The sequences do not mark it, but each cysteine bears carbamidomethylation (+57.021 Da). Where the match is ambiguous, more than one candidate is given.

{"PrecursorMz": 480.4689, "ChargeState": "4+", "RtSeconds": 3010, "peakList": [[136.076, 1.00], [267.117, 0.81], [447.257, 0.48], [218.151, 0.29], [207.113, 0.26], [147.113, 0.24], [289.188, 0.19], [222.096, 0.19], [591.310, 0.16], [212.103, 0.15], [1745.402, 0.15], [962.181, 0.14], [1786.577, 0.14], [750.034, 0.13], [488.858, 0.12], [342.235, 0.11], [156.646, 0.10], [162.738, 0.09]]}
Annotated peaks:
136.076: immonium Y
147.113: y1
218.151: y2
267.117: a2
289.188: y3
447.257: y5
591.310: y7
Sequences that fit:
1) MYADSIHHMGANGSGTAAK (90%)
PTMs: none; Formula: C79H123N25O27S2; Monoisotopic mass: 1917.8462 Da; Explained intensity: 67%; Backbone bonds with an ion: 5 of 18; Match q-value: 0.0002

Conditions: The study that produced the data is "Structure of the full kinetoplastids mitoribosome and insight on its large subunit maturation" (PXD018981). The study's record names Leishmania tarentolae and Trypanosoma cruzi cruzi. The proteins were cleaved with trypsin. Instrument used: Q Exactive.